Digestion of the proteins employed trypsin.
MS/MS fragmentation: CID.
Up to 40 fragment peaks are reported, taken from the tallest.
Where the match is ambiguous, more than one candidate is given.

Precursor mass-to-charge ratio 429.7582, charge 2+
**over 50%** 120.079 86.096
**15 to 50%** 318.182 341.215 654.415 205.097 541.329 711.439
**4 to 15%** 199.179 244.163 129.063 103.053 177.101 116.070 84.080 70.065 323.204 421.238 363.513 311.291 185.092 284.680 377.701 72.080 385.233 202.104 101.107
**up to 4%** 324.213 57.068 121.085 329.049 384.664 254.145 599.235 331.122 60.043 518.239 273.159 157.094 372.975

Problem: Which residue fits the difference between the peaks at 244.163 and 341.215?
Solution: The separation is 97.052, consistent with proline (P) at residue mass 97.053.

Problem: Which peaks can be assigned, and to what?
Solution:
  244.163 y2 +PK
  341.215 y3 +P
  541.329 y5 +LS
  654.415 y6 +L
  711.439 y7 +G
  205.097 b2 +FG
  318.182 b3 +L
  323.204 y3-H2O
  177.101 a2
  421.238 parent-NH3²⁺
  185.092 int. SP
  60.043 immonium S
  70.065 immonium P
  84.080 immonium K-NH3
  86.096 immonium L/I
  101.107 immonium K
  120.079 immonium F
  121.085 immonium F 13C

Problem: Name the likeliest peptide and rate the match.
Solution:
1. FGLLSPPK (99%)